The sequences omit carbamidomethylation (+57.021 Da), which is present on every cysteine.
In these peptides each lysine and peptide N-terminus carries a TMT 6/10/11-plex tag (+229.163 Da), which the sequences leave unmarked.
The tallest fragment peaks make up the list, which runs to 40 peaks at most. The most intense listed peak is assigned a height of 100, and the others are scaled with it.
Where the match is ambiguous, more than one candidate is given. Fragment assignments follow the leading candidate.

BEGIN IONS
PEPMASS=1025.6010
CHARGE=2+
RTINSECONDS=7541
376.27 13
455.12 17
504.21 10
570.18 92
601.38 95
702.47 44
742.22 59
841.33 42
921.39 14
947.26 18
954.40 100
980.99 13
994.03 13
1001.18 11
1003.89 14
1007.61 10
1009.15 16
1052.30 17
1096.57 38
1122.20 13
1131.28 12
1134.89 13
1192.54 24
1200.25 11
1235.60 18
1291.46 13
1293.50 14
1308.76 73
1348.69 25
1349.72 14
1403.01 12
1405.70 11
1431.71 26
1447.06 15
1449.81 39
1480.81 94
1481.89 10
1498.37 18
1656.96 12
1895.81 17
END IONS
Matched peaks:
y1 376.27
y2 504.21
y3 601.38
y4 702.47
y8 1096.57
y10 1308.76
y12 1480.81
b2 455.12
b3 570.18
b5 742.22
b6 841.33
b7 954.40
b10 1235.60
b11 1348.69
b12 1449.81
y7-H2O 1007.61
y11-H2O 1405.70
b12-H2O 1431.71
b14-H2O 1656.96
b11 iso1 1349.72
y12 iso1 1481.89
Putative IDs: {"PQDGDVIAPLITPQK": "99%"}
Chemical formula: C87[13C]8H158N20[15N]2O27 | Theoretical neutral mass: 2049.1876 Da | Precursor mass error: -0.1 ppm | Intensity explained: 75% | Bonds covered: 10 of 14 | Source protein: Deoxynucleoside triphosphate triphosphohydrolase SAMHD1 (SAMHD1, Q9Y3Z3) | Location: 581-595 | Protein's organism: Homo sapiens | Neutral mass: 2049.187 Da

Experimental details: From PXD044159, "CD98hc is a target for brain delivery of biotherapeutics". Sample from Homo sapiens. The protease used was trypsin. Instrument: Orbitrap Fusion, CID. Fragment masses are of low resolution, good to about 0.5 m/z.